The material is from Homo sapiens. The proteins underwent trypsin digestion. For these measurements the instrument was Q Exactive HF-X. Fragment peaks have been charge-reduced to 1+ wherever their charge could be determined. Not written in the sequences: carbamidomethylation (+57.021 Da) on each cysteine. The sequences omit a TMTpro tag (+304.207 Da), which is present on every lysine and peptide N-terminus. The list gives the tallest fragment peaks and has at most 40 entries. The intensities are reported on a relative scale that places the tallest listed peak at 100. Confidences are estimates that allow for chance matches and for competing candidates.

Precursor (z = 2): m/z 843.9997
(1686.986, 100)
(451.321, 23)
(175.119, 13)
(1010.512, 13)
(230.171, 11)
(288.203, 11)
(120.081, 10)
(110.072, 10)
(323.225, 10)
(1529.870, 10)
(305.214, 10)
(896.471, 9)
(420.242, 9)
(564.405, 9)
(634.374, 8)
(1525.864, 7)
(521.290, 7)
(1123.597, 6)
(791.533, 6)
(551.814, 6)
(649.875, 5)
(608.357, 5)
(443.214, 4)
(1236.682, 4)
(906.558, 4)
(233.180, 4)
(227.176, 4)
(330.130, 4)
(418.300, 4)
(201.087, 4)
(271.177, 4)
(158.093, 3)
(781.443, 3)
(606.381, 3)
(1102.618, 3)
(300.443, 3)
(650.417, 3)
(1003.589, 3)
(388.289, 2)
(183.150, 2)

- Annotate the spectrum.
  y1 at 451.321 | y2 at 564.405 | y4 at 791.533 | y5 at 906.558 | b1 at 420.242 | b2 at 521.290 | b3 at 634.374 | b4 at 781.443 | b5 at 896.471 | b6 at 1010.512 | b7 at 1123.597 | b8 at 1236.682 | a3 at 606.381 | precursor at 1686.986 | imm. F at 120.081 | cleaved tag at 305.214

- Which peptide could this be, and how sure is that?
  DTIFDNILK, 0.99

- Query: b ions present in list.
  b1, b2, b3, b4, b5, b6, b7 and b8.